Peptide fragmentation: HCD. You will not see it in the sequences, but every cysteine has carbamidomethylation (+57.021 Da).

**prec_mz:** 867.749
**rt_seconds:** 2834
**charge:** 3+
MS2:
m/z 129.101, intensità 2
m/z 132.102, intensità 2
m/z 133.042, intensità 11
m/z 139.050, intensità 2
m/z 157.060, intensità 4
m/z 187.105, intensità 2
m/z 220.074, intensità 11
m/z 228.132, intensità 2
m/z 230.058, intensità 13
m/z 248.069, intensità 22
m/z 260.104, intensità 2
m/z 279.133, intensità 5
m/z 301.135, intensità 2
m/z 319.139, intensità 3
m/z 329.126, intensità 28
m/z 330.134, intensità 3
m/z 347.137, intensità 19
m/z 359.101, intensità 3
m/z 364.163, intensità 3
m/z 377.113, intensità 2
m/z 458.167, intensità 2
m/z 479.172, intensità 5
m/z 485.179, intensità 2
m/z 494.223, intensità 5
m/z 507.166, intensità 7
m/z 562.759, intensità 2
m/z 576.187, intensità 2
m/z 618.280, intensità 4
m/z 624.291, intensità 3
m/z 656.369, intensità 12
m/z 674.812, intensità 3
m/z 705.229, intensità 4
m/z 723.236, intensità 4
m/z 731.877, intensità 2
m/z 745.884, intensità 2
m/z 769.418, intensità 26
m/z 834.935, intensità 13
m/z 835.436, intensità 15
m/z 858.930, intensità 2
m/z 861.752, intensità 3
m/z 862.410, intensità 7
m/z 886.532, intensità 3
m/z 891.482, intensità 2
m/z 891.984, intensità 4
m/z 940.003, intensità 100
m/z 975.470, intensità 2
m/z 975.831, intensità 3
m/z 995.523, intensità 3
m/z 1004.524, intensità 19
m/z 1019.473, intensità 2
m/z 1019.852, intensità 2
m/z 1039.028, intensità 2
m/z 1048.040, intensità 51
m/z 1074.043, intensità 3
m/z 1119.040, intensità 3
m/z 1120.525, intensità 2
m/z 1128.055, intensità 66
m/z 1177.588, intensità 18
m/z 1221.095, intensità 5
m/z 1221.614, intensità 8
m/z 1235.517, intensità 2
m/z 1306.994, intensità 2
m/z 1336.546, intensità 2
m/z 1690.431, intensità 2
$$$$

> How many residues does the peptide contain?
23 amino acid residues.

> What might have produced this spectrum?
CSVCSEPIMPEPGRDETVRVVAL
Match probability: 99%
Other contenders: none in contention

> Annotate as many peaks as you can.
y1	132.102
y8	886.532
y12++	656.369
y14++	769.418
y15++	834.935
y16++	891.482
y17++	940.003
y18++	1004.524
y19++	1048.040
y20++	1128.055
y21++	1177.588
y22++	1221.095
b2	248.069
b3	347.137
b4	507.166
b6	723.236
y18-H2O++	995.523
y19-H2O++	1039.028
y20-H2O++	1119.040
b2-H2O	230.058
b3-H2O	329.126
b5-H2O	576.187
b6-H2O	705.229
a1	133.042
a2	220.074
a3	319.139
a4	479.172
prec-H2O+++	861.752
int SV	187.105
int VC	260.104
int CSE-H2O	359.101
int CSE	377.113
y15++ isotope	835.436
y16++ isotope	891.984

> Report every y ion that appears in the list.
y1, y8, y12, y14, y15, y16, y17, y18, y19, y20, y21 and y22.

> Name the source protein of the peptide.
Zyxin (ZYX, Q15942), residues 504 to 526.

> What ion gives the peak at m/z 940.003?
The annotation at m/z 940.003 is y17++, which stands for the last 17 residues (PIMPEPGRDETVRVVAL), charge 2+.

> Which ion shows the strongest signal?
m/z 940.003 represents y17++, namely the last 17 residues (PIMPEPGRDETVRVVAL), charge 2+.